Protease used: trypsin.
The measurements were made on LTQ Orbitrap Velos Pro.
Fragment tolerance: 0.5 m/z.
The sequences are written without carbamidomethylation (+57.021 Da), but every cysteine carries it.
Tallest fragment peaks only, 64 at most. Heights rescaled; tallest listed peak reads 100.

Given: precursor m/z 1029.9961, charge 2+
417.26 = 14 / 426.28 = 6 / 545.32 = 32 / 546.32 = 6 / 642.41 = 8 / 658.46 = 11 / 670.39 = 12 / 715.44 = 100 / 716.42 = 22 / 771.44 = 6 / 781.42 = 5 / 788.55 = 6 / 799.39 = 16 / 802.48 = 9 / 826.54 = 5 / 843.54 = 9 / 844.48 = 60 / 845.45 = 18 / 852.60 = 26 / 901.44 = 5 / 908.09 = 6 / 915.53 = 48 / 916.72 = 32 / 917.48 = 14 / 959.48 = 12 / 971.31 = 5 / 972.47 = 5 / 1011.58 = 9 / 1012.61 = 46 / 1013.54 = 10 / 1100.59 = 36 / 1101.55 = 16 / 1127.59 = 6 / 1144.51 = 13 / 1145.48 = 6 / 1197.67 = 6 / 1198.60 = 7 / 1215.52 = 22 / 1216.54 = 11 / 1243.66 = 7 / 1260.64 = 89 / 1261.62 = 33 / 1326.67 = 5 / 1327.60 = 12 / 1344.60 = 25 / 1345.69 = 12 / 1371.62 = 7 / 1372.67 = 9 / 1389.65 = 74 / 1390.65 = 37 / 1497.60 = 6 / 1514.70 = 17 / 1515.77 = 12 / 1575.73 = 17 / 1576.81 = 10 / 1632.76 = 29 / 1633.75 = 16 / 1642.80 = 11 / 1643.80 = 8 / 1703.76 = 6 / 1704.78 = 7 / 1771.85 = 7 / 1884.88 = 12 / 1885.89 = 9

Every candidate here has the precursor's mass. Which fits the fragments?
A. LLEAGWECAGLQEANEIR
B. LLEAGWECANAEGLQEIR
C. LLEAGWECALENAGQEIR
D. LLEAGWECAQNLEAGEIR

Which one? B, LLEAGWECANAEGLQEIR.

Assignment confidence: confident
Annotated peaks:
- 417.26: y3
- 545.32: y4
- 546.32: y4+i
- 642.41: a6
- 658.46: y5
- 670.39: b6
- 715.44: y6
- 716.42: y6+i
- 771.44: a7
- 781.42: b7-H2O
- 788.55: y13²⁺
- 799.39: b7
- 826.54: y7-H2O
- 843.54: y15-H2O²⁺
- 844.48: y7
- 845.45: y7+i
- 852.60: y15²⁺
- 908.09: y16-H2O²⁺
- 915.53: y8
- 916.72: y8+i
- 959.48: b8
- 1011.58: y9-H2O
- 1100.59: y10
- 1101.55: y10+i
- 1127.59: b10-NH3
- 1144.51: b10
- 1145.48: b10+i
- 1197.67: b11-H2O
- 1198.60: b11-NH3
- 1215.52: b11
- 1216.54: b11+i
- 1243.66: y11-NH3
- 1260.64: y11
- 1261.62: y11+i
- 1326.67: b12-H2O
- 1327.60: b12-NH3
- 1344.60: b12
- 1345.69: b12+i
- 1371.62: y12-H2O
- 1372.67: y12-NH3
- 1389.65: y12
- 1390.65: y12+i
- 1497.60: b14-NH3
- 1514.70: b14
- 1515.77: b14+i
- 1575.73: y13
- 1576.81: y13+i
- 1632.76: y14
- 1633.75: y14+i
- 1642.80: b15
- 1643.80: b15+i
- 1703.76: y15
- 1704.78: y15+i
- 1771.85: b16
- 1884.88: b17
- 1885.89: b17+i